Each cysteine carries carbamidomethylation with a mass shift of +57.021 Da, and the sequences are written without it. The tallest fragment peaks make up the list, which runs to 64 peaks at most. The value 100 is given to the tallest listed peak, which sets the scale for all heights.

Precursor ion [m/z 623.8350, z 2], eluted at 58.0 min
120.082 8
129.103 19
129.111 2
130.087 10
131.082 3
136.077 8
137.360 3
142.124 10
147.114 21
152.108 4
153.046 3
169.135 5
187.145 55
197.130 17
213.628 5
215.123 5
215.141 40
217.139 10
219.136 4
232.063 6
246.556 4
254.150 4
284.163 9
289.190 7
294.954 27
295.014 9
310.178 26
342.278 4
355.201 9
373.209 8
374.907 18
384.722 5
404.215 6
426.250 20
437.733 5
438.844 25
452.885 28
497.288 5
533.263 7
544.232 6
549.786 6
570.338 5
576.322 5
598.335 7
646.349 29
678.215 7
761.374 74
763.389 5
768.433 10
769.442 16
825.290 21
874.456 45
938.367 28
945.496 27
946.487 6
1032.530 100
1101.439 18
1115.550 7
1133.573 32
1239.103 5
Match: ITSAIDLEDAAK
Assignment confidence: very high
Modified residues: none
Calculated mass: 1245.6452 Da
Error: +8.2 ppm
Explained intensity: 57%
Backbone bonds with an ion: 10 of 11
Species: Homo sapiens
Order not shown by the fragments: none
Fragment matches:
| m/z | ion |
|---|---|
| 129.103 | y1-H2O |
| 130.087 | y1-NH3 |
| 147.114 | y1 |
| 187.145 | a2 |
| 197.130 | b2-H2O |
| 215.141 | b2 |
| 284.163 | b3-H2O |
| 289.190 | y3 |
| 355.201 | b4-H2O |
| 373.209 | b4 |
| 404.215 | y4 |
| 437.733 | y8++ |
| 533.263 | y5 |
| 646.349 | y6 |
| 761.374 | y7 |
| 874.456 | y8 |
| 945.496 | y9 |
| 1032.530 | y10 |
| 1115.550 | y11-H2O |
| 1133.573 | y11 |

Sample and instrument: This sample is of Homo sapiens origin. Dissociation method: HCD.